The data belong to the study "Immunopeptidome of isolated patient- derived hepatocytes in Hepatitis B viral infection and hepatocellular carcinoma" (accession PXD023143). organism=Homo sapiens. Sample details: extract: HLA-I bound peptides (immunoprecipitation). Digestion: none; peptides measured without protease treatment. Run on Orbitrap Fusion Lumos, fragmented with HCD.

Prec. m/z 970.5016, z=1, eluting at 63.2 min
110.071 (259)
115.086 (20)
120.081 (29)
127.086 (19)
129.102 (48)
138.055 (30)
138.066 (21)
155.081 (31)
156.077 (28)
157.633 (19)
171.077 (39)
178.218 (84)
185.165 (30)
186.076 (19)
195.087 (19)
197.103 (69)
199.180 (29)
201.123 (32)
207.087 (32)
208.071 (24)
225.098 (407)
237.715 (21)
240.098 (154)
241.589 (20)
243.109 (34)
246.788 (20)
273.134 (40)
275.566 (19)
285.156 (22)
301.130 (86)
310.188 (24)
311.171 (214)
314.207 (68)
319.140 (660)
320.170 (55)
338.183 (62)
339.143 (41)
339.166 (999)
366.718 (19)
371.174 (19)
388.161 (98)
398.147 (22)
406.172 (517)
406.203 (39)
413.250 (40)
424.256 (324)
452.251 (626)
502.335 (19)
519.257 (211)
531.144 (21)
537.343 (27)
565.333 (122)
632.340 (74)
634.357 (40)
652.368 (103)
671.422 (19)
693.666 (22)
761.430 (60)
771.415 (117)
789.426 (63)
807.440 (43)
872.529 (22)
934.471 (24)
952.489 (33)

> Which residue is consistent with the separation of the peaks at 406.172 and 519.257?
The separation is 113.085, consistent with leucine or isoleucine (L/I) at residue mass 113.084.

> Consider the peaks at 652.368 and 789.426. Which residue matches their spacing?
Gap: 137.058 | Match: histidine (H) | Residue mass: 137.059

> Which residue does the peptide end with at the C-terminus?
Tyrosine [Y].

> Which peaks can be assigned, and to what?
319.14 is y2+ | 406.17 is y3+ | 519.26 is y4+ | 632.34 is y5+ | 240.10 is b2+ | 339.17 is b3+ | 452.25 is b4+ | 565.33 is b5+ | 652.37 is b6+ | 789.43 is b7+ | 301.13 is y2-H2O+ | 388.16 is y3-H2O+ | 634.36 is b6-H2O+ | 771.42 is b7-H2O+ | 311.17 is a3+ | 424.26 is a4+ | 537.34 is a5+ | 761.43 is a7+ | 952.49 is prec-H2O+ | 197.10 is internal-SH-CO | 201.12 is internal-IS | 207.09 is internal-SH-H2O | 225.10 is internal-SH | 314.21 is internal-IIS | 320.17 is internal-ISH-H2O | 338.18 is internal-ISH | 110.07 is Imm-H

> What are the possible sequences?
[Gln->pyro-Glu]-QQVIISHY 0.99